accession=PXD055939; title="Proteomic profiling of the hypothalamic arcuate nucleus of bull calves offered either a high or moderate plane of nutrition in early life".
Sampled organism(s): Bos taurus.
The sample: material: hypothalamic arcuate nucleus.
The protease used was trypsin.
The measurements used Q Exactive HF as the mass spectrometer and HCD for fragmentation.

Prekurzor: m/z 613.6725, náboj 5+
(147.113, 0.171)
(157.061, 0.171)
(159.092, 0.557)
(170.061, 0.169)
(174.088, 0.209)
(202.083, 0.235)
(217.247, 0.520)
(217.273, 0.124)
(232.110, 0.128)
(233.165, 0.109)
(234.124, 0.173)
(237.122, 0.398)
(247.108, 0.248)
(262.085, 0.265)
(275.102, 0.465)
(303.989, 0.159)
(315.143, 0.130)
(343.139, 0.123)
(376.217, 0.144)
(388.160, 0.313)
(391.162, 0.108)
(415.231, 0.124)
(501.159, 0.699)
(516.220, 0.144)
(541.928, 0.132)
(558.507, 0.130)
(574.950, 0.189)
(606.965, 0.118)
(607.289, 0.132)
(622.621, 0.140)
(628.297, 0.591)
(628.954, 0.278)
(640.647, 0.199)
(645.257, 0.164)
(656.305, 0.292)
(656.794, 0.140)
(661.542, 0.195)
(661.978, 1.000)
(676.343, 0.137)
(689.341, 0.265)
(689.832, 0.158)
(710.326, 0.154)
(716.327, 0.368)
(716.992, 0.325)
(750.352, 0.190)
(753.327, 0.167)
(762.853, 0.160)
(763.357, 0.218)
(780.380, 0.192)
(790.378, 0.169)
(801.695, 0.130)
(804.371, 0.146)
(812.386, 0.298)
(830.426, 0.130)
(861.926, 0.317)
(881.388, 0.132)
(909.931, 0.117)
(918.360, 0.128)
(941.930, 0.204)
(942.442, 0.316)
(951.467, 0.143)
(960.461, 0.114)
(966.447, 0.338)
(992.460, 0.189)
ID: NSWQEGDTYTC(cam)VVM(ox)HEALHNHYTQK
Match confidence: 99%
PTMs: carbamidomethylation on C11 and oxidation on M14
Calculated monoisotopic mass: 3063.3240 Da
Cleavages seen: 15 of 24
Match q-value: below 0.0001
Observed mass: 3063.326 Da
Stretches of unproven order: N1-S2, G6-T8, H15-H19, H21-Y22, T23-Q24
Labelled peaks: 147.11 = y1 | 159.09 = imm(W) | 174.09 = a2 | 202.08 = b2 | 262.09 = TC(cam) internal | 315.14 = WQ internal | 376.22 = y3 | 388.16 = b3 | 516.22 = b4 | 541.93 = y13+++ | 574.95 = y14+++ | 628.30 = y15+++ | 645.26 = b5 | 661.98 = y16+++ | 676.34 = y5 | 689.34 = y11++ | 716.33 = y17+++ | 762.85 = y12++ | 763.36 = y12++ isotope | 790.38 = y6 | 812.39 = y13++ | 861.93 = y14++ | 918.36 = b8 | 941.93 = y15++ | 960.46 = y16-CH4SO++ | 992.46 = y16++